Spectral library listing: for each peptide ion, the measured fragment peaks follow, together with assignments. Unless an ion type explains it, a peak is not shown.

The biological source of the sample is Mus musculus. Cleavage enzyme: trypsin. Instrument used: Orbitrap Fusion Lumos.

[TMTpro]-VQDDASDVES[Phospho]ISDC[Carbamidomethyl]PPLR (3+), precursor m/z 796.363
{175.119, 311} <y1>
{305.214, 187} <tag ion>
{376.288, 76} <a1>
{385.255, 67} <y3>
{404.282, 530} <b1>
{465.282, 161} <y4-NH3>
{482.308, 655} <y4>
{532.341, 286} <b2>
{642.339, 854} <y5>
{647.367, 221} <b3>
{762.394, 610} <b4>
{833.433, 353} <b5>
{844.397, 1000} <y7>
{920.462, 119} <b6>
{957.481, 141} <y8>
{1017.478, 72} <b7-H2O>
{1026.502, 300} <y9-H3PO4>
{1155.544, 472} <y10-H3PO4>
{1254.611, 105} <y11-H3PO4>
{1332.622, 236} <b10-H3PO4>
Posterior probability: 0.99

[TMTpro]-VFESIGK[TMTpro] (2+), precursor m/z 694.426
{120.080, 207} <Imm-F>
{305.214, 736} <tag ion>
{376.287, 379} <a1>
{404.282, 805} <b1>
{451.319, 1000} <y1>
{508.340, 566} <y2>
{551.350, 237} <b2>
{621.425, 240} <y3>
{652.398, 79} <a3>
{680.393, 454} <b3>
{708.457, 304} <y4>
{749.414, 92} <b4-H2O>
{767.424, 411} <b4>
{837.499, 181} <y5>
{852.513, 84} <a5>
{862.499, 144} <b5-H2O>
{880.507, 175} <b5>
{937.529, 145} <b6>
{984.566, 430} <y6>
Posterior probability: 0.99

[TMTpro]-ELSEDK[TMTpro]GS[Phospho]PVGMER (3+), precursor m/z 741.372
{175.118, 281} <y1>
{287.134, 39} <y2-NH3>
{304.161, 49} <y2>
{305.214, 126} <tag ion>
{406.262, 39} <a1>
{434.256, 248} <b1>
{435.202, 47} <y3>
{475.195, 53} <y4-NH3>
{492.223, 223} <y4>
{547.340, 119} <b2>
{634.372, 56} <b3>
{688.344, 1000} <y6>
{757.364, 70} <y7-H3PO4>
{763.414, 98} <b4>
{814.386, 122} <y8-H3PO4>
{878.441, 262} <b5>
{1246.688, 292} <y9-H3PO4>
{1310.743, 135} <b6>
{1361.713, 62} <y10-H3PO4>
{1367.760, 50} <b7>
{1436.785, 419} <b8-H3PO4>
{1577.788, 86} <y12-H3PO4>
{1632.906, 63} <b10-H3PO4>
{1690.872, 85} <y13-H3PO4>
{2222.100, 173} <precursor>
Posterior probability: 0.99